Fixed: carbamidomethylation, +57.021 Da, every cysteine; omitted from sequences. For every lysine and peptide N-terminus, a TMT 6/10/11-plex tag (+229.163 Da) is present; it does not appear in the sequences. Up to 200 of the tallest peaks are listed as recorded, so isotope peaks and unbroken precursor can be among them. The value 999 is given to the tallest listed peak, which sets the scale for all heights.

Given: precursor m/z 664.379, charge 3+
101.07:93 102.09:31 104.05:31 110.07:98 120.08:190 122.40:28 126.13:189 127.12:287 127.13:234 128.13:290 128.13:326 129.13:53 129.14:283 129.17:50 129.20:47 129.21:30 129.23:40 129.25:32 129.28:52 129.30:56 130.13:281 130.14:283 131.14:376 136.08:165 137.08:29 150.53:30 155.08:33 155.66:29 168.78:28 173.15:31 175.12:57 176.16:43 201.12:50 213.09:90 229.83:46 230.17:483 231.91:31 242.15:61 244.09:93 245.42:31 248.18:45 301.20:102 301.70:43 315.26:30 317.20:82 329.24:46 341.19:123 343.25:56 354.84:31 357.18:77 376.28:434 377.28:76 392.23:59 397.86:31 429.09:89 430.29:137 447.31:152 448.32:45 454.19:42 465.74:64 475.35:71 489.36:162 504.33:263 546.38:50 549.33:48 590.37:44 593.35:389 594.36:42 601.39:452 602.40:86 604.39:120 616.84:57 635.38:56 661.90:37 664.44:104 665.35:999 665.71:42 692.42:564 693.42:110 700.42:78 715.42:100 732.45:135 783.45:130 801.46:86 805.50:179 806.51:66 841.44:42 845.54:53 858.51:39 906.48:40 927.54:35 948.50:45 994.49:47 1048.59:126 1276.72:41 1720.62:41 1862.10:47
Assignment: SIYVLQDLDNPGAK (99%)
Modified residues: only the fixed ones | Backbone bonds with an ion: 10 of 13 | Neutral mass: 1990.115 Da | Order not fixed by the main ion series: Q6-D7, L8-N10
Ion assignments: 692.42 -> b4, 230.17 -> tag ion, 601.39 -> y4, 376.28 -> y1, 593.35 -> b3, 131.14 -> tag reporter, 128.13 -> tag reporter, 128.13 -> tag reporter, 127.12 -> tag reporter, 129.14 -> tag reporter, 130.14 -> tag reporter, 130.13 -> tag reporter, 504.33 -> y3, 127.13 -> tag reporter, 126.13 -> tag reporter, 805.50 -> b5, 136.08 -> imm. Y, 447.31 -> y2, 430.29 -> b2, 1048.59 -> b7, 693.42 -> b4 M+1, 301.20 -> y4^2, 101.07 -> imm. Q, 244.09 -> internal QD, 317.20 -> b1, 357.18 -> internal LQD, 377.28 -> y1 M+1, 242.15 -> internal LQ, 129.13 -> tag reporter, 448.32 -> y2 M+1, 301.70 -> y4^2 M+1, 594.36 -> b3 M+1, 155.08 -> internal PG, 137.08 -> imm. Y M+1

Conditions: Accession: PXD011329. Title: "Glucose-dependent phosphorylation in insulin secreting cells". Sample origin: Rattus norvegicus. Proteolytic enzyme: trypsin. Acquisition instrument: LTQ Orbitrap Elite.